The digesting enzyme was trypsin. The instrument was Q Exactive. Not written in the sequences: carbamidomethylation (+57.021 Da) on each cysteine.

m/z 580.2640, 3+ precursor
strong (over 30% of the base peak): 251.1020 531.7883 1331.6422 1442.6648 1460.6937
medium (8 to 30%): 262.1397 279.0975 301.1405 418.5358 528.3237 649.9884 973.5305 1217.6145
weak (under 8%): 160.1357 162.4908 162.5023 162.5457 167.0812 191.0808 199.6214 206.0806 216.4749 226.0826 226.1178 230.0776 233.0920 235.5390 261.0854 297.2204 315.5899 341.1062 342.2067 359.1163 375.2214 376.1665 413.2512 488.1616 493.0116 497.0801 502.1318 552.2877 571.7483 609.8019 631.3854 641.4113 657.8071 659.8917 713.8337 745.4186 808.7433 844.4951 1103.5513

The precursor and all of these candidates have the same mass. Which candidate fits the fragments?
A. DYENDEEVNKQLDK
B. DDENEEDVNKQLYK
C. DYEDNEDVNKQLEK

Pick A, DYENDEEVNKQLDK.

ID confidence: high
Fragment assignments: int(ND) at 230.08, a2 at 251.10, b2-18 at 261.09, y2 at 262.14, b2 at 279.10, y3 at 375.22, int(ENDE) at 488.16, y5 at 631.39, y11-17^2 at 657.81, y6 at 745.42, y7 at 844.50, y8 at 973.53, y10 at 1217.61, y11 at 1331.64, y12-18 at 1442.66, y12 at 1460.69